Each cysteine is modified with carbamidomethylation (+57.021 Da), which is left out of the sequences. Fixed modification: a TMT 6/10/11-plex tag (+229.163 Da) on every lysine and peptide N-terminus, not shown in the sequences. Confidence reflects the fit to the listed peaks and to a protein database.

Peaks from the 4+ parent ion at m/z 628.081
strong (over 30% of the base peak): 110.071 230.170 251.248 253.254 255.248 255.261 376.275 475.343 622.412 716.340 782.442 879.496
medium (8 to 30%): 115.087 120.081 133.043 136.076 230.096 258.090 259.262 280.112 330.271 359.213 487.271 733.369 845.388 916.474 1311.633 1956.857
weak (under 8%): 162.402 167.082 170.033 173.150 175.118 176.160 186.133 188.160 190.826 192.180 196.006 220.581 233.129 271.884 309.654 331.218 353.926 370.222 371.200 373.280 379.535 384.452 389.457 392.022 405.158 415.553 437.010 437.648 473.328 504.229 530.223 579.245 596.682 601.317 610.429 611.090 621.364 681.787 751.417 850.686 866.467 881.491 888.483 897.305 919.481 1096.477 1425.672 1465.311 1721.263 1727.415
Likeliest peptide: EQNDKPYCHPCFVK
ID confidence: almost certain, 99%
Share of listed intensity explained: 43%
Bond coverage: 9 of 13
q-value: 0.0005
Protein: LIM zinc-binding domain-containing protein (MGAL_10B092248A, A0A8B6FBW2)
Species: Mytilus galloprovincialis
Labelled peaks: cleaved tag at 230.170; imm. H at 110.071; y(3) at 622.412; y(1) at 376.275; b(4) at 716.340; y(4) at 782.442; y(5) at 879.496; y(2) at 475.343; imm. F at 120.081; imm. C(cam) at 133.043; imm. Y at 136.076; b(2) at 487.271; b(1) at 359.213; int PCF at 405.158; b(3) at 601.317; int PCFV at 504.229; a(1) at 331.218

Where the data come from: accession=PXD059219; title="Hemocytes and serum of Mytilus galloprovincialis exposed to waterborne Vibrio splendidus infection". The biological material was derived from Mytilus galloprovincialis. Sample details: run type: fraction series; material: hemocytes; tmt mix: 5 control and 5 Vibrio splendidus infected pools; fraction: high pH fraction 6. Digestion was done with trypsin. Acquired on LTQ Orbitrap Elite.